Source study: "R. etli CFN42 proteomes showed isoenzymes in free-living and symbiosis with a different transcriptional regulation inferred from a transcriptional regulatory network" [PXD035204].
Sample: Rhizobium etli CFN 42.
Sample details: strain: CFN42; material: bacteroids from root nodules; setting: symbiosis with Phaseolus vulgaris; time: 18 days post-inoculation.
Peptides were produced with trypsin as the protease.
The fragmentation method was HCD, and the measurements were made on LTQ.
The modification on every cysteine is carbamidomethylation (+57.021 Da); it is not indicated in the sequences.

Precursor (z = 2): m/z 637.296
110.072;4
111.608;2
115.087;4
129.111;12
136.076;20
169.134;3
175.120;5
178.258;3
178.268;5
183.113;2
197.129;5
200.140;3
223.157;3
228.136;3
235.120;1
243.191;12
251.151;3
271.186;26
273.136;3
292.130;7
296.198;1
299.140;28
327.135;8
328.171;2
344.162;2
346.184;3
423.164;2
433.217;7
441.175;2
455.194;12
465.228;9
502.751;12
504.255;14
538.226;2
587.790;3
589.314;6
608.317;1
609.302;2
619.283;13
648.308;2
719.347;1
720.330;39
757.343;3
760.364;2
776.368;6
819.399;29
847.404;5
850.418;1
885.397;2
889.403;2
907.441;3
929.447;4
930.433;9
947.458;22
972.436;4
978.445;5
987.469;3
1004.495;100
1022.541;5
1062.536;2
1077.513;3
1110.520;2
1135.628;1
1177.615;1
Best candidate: YYQVTDASGNR
Confidence: almost certain
Modifications: none
Molecular formula: C54H80N16O20
Bond coverage: 9 of 10
Protein: histidine kinase (feuQ, Q2KAP4)
Organism: Rhizobium etli
Precursor neutral mass: 1272.577 Da
Order not shown by the fragments: G9-N10
Labelled peaks: 136.076 imm. Y | 175.120 y1 | 200.140 QV-CO internal | 228.136 QV internal | 292.130 YQ internal | 299.140 a2 | 327.135 b2 | 346.184 y3 | 433.217 y4 | 455.194 b3 | 465.228 y9-H2O++ | 504.255 y5 | 619.283 y6 | 720.330 y7 | 819.399 y8 | 929.447 y9-H2O | 930.433 y9-NH3 | 947.458 y9 | 1110.520 y10
Probable co-eluting peptide: VPVMAGAGSNNTR (2+, m/z 637.32): 197.129 b2 | 296.198 b3 | 648.308 y6 | 719.347 y7 | 776.368 y8 | 847.404 y9 | 978.445 y10 | 1077.513 y11